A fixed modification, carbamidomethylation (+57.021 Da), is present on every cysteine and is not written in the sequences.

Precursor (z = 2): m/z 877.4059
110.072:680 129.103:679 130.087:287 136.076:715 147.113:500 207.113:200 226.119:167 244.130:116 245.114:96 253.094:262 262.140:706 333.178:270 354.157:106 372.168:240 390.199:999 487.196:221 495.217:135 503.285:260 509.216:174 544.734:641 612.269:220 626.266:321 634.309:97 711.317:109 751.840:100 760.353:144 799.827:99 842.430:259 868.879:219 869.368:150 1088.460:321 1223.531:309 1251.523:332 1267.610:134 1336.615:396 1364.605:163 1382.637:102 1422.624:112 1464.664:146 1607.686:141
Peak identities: 110.07 -> Imm-H | 129.10 -> y1-H2O | 130.09 -> y1-NH3 | 136.08 -> Imm-Y | 147.11 -> y1 | 207.11 -> a2 | 244.13 -> y2-H2O | 245.11 -> y2-NH3 | 253.09 -> int HD | 262.14 -> y2 | 333.18 -> y3 | 354.16 -> b3-H2O | 372.17 -> b3 | 390.20 -> y4 | 487.20 -> b4 | 503.29 -> y5 | 544.73 -> b9(2+) | 626.27 -> b10(2+) | 634.31 -> y11(2+) | 711.32 -> b12(2+) | 751.84 -> y13-NH3(2+) | 760.35 -> y13(2+) | 1088.46 -> b9 | 1223.53 -> a10 | 1251.52 -> b10 | 1267.61 -> y11 | 1336.62 -> a11 | 1364.61 -> b11 | 1382.64 -> y12 | 1607.69 -> b14
Interpretation: AYHDMREANYIGADK (prob. 99%)
Molecular formula: C75H112N22O25S
Theoretical neutral mass: 1752.7890 Da
Backbone bonds with an ion: 9 of 14
Observed mass: 1752.797 Da
Order taken from the database: A1-Y2, M5-N9

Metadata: In terms of species, the sample is from Equus caballus. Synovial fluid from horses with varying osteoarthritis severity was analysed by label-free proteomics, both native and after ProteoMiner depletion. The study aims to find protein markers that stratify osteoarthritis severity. Sample details: material: synovial fluid; extract: ProteoMiner depleted. Digestion: trypsin. The instrument was Q Exactive.